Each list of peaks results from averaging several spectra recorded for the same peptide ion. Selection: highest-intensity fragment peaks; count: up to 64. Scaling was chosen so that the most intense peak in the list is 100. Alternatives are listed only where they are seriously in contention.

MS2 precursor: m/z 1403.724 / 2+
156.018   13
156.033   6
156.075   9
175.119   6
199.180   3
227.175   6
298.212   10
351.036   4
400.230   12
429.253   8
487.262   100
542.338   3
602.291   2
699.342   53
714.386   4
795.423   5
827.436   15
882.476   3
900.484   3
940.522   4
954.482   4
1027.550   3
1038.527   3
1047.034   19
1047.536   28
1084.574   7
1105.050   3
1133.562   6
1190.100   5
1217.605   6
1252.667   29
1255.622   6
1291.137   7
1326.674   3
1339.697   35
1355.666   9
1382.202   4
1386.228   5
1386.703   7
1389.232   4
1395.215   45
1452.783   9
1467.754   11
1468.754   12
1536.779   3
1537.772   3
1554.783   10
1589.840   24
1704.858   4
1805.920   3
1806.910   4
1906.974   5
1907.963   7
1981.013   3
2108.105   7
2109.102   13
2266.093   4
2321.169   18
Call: ILAMLGDSVTTDHISPAGSIKPDSPAGR
Confidence: 0.99
PTMs: none
Molecular formula: C120H200N34O41S
Calculated mass: 2805.4331 Da
Intensity explained: 82%
Cleavages seen: 21 of 27
Source protein: Aconitate hydratase A (acnA, P25516)
Taxon: Escherichia coli
Residues whose order the peaks leave open: G6-D7, S8-V9, P16-A17, P25-G27
Marked peaks: 175.119 y1 | 199.180 a2 | 227.175 b2 | 298.212 b3 | 400.230 y4 | 429.253 b4 | 487.262 y5 | 542.338 b5 | 602.291 y6 | 699.342 y7 | 714.386 b7 | 795.423 y16 2+ | 827.436 y8 | 882.476 b9-H2O | 900.484 b9 | 940.522 y9 | 1027.550 y10 | 1038.527 y21-NH3 2+ | 1047.034 y21 2+ | 1047.536 y21 2+ isotope | 1084.574 y11 | 1217.605 b12 | 1252.667 y13 | 1339.697 y14 | 1395.215 p-NH3 2+ | 1452.783 y15 | 1467.754 b14 | 1468.754 b14 isotope | 1536.779 b15-H2O | 1537.772 b15-H2O isotope | 1554.783 b15 | 1589.840 y16 | 1704.858 y17 | 1805.920 y18 | 1806.910 y18 isotope | 1906.974 y19 | 1907.963 y19 isotope | 2108.105 b21 | 2109.102 b21 isotope

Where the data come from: The sample was obtained from Escherichia coli. The fragments were produced by HCD.